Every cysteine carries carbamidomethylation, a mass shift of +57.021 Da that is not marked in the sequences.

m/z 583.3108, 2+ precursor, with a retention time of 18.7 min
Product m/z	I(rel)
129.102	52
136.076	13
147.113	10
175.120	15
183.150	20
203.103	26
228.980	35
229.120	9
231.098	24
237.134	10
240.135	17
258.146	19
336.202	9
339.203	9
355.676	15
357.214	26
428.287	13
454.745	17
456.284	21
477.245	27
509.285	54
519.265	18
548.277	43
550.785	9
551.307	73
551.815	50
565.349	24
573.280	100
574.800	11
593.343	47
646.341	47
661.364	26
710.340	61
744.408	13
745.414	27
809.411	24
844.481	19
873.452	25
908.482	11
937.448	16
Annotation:
175.120 → y1 +R
573.280 → y5
710.340 → y6 +H
355.676 → y6 2+
809.411 → y7 +V
908.482 → y8 +V
454.745 → y8 2+
519.265 → y9 2+ +E
258.146 → b2 +KE
357.214 → b3 +V
456.284 → b4 +V
593.343 → b5 +H
509.285 → y5-CH4SO
646.341 → y6-CH4SO
745.414 → y7-CH4SO
844.481 → y8-CH4SO
240.135 → b2-H2O
339.203 → b3-H2O
428.287 → a4
565.349 → a5
574.800 → precursor-NH3 2+
336.202 → internal VVH
ID: KEVVHPGM[+15.9949]PR, 65% or KEVVHP[+15.9949]GMPR, 30%
Localization is not certain.
Observed mass: 1164.607 Da

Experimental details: Conditions of this sample: organism: Metallosphaera javensis; material: whole cells; treatment: none (host monoculture). Proteolysis was carried out with trypsin. Measured on Orbitrap Exploris 480 (HCD).